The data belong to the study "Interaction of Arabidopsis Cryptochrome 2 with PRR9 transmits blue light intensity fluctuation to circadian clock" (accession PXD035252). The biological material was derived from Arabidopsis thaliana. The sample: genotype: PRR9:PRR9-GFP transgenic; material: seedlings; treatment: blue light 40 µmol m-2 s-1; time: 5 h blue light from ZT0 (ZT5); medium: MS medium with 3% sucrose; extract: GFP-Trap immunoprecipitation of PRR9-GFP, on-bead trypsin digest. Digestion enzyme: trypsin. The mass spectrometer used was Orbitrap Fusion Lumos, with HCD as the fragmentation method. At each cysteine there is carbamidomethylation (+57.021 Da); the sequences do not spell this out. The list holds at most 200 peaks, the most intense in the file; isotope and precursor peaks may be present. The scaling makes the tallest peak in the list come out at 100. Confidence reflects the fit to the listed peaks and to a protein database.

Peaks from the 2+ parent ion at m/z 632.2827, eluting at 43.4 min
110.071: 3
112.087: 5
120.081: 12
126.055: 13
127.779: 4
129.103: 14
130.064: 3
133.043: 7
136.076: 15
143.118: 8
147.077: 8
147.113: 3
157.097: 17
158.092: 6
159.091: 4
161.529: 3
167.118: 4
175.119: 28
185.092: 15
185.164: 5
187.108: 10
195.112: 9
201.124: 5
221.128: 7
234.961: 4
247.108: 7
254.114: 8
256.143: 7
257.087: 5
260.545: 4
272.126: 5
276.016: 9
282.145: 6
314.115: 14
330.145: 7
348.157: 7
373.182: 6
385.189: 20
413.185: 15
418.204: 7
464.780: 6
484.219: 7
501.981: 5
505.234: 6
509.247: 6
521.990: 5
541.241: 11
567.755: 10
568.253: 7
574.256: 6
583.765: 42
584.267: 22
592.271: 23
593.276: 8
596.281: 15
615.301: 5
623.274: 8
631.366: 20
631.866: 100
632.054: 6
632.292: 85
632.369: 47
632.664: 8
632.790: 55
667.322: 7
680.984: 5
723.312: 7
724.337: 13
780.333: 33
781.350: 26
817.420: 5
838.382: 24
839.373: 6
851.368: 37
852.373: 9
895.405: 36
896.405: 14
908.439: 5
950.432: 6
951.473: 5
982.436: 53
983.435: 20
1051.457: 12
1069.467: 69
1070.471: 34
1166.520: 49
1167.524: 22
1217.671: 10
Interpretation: PPSSGGGGASGGGYR 90%
Elemental formula: C51H78N18O20
Theoretical neutral mass: 1262.5640 Da
Matched intensity: 55%
Cleavages seen: 10 of 14
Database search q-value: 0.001
Measured neutral mass: 1262.551 Da
Peaks accounted for:
112.087,imm R-17
136.076,imm Y
157.097,int. PS-28
158.092,y1-17
167.118,a2
175.119,y1
185.092,int. PS
195.112,b2
254.114,int. PSS-18
272.126,int. PSS
282.145,b3
509.247,y5
583.765,y14^2
584.267,y14^2 isotope
596.281,y6
632.292,prec^2
632.790,prec^2 isotope
667.322,y7
724.337,y8
838.382,y10
851.368,b12-18
852.373,b12-18 isotope
895.405,y11
896.405,y11 isotope
982.436,y12
983.435,y12 isotope
1051.457,y13-18
1069.467,y13
1070.471,y13 isotope
1166.520,y14
1167.524,y14 isotope